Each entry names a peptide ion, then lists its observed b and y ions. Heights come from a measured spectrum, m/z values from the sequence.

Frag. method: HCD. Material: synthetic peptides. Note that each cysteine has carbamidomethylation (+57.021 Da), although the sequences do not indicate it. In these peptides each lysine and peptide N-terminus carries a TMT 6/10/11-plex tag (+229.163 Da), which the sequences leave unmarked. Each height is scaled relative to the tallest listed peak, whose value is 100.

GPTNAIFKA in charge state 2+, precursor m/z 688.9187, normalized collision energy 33
	287.192 : 64.99% (b1+)
	384.244 : 4.00% (b2+)
	447.313 : 35.01% (y2+)
	485.292 : 13.00% (b3+)
	545.827 : 7.00% (y8++)
	594.381 : 56.01% (y3+)
	599.335 : 26.00% (b4+)
	644.395 : 100.00% (b8++)
	670.372 : 34.01% (b5+)
	707.465 : 25.00% (y4+)
	778.502 : 16.00% (y5+)
	783.456 : 30.00% (b6+)
	892.545 : 7.00% (y6+)
	930.525 : 12.00% (b7+)
	993.593 : 2.00% (y7+)
	1090.646 : 16.00% (y8+)

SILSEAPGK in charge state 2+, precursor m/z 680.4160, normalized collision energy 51
	317.202 : 100.00% (b1+)
	376.276 : 15.00% (y1+)
	430.286 : 42.99% (b2+)
	433.297 : 9.00% (y2+)
	530.350 : 24.00% (y3+)
	543.370 : 27.00% (b3+)
	601.387 : 5.00% (y4+)
	630.402 : 16.00% (b4+)
	730.430 : 1.00% (y5+)
	759.445 : 9.00% (b5+)
	817.462 : 1.00% (y6+)

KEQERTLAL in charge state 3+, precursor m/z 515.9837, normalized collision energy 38
	132.102 : 100.00% (y1+)
	203.139 : 87.55% (y2+)
	294.218 : 37.52% (b1++)
	358.739 : 100.00% (b2++)
	422.768 : 62.52% (b3++)
	487.290 : 100.00% (b4++)
	565.340 : 12.50% (b5++)
	573.372 : 37.52% (y5+)
	615.864 : 25.00% (b6++)
	672.406 : 25.00% (b7++)
	702.414 : 12.50% (y6+)
	707.925 : 25.00% (b8++)
	830.473 : 37.52% (y7+)
	959.516 : 25.00% (y8+)

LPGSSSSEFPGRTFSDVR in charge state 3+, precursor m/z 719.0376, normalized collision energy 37
	175.119 : 12.00% (y1+)
	274.187 : 100.00% (y2+)
	343.254 : 27.00% (b1+)
	584.361 : 1.00% (b4+)
	591.307 : 5.00% (y10++)
	671.393 : 1.00% (b5+)
	724.362 : 1.00% (y6+)
	758.425 : 1.00% (b6+)
	845.457 : 1.00% (b7+)
	906.929 : 12.00% (y17++)
	941.463 : 22.00% (b16++)
	974.499 : 5.00% (b8+)
	1121.568 : 1.00% (b9+)

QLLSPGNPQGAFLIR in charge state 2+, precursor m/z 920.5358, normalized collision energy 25
	175.119 : 24.00% (y1+)
	288.203 : 4.00% (y2+)
	358.229 : 52.98% (b1+)
	401.287 : 4.00% (y3+)
	471.313 : 50.00% (b2+)
	548.355 : 4.00% (y4+)
	584.397 : 83.01% (b3+)
	585.325 : 2.00% (y11++)
	619.393 : 2.00% (y5+)
	628.841 : 1.00% (y12++)
	671.429 : 100.00% (b4+)
	676.414 : 7.00% (y6+)
	825.503 : 4.00% (b6+)
	901.525 : 33.01% (y8+)
	939.546 : 34.01% (b7+)
	1015.568 : 4.00% (y9+)
	1072.590 : 6.00% (y10+)
	1164.657 : 5.00% (b9+)
	1169.643 : 85.01% (y11+)
	1221.679 : 2.00% (b10+)
	1256.675 : 64.01% (y12+)
	1292.716 : 4.00% (b11+)
	1369.759 : 34.01% (y13+)
	1439.784 : 3.00% (b12+)
	1482.843 : 26.00% (y14+)
	1552.869 : 2.00% (b13+)
	1665.953 : 6.00% (b14+)

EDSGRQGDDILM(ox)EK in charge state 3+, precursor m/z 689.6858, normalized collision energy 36
	326.681 : 1.00% (y3++)
	359.213 : 6.00% (b1+)
	376.276 : 17.00% (y1+)
	383.223 : 1.00% (y4++)
	387.701 : 10.00% (b5++)
	451.730 : 2.00% (b6++)
	474.240 : 27.00% (b2+)
	480.241 : 2.00% (b7++)
	505.318 : 13.00% (y2+)
	537.754 : 52.98% (b8++)
	561.272 : 2.00% (b3+)
	595.268 : 100.00% (b9++)
	618.293 : 2.00% (b4+)
	651.810 : 10.00% (b10++)
	652.354 : 7.00% (y3+)
	708.352 : 10.00% (b11++)
	774.394 : 2.00% (b5+)
	797.409 : 6.00% (y12++)
	846.391 : 3.00% (b13++)
	854.922 : 2.00% (y13++)
	878.522 : 8.00% (y5+)
	902.453 : 1.00% (b6+)
	993.549 : 5.00% (y6+)
	1074.501 : 3.00% (b8+)
	1189.528 : 6.00% (b9+)
	1302.612 : 2.00% (b10+)
	1415.696 : 2.00% (b11+)

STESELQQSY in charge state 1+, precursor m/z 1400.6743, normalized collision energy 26
	317.202 : 4.00% (b1+)
	418.250 : 5.00% (b2+)
	525.230 : 2.00% (y4+)
	547.292 : 22.00% (b3+)
	634.325 : 12.00% (b4+)
	763.367 : 60.99% (b5+)
	876.451 : 73.00% (b6+)
	1004.510 : 100.00% (b7+)
	1132.568 : 89.99% (b8+)
	1219.600 : 58.98% (b9+)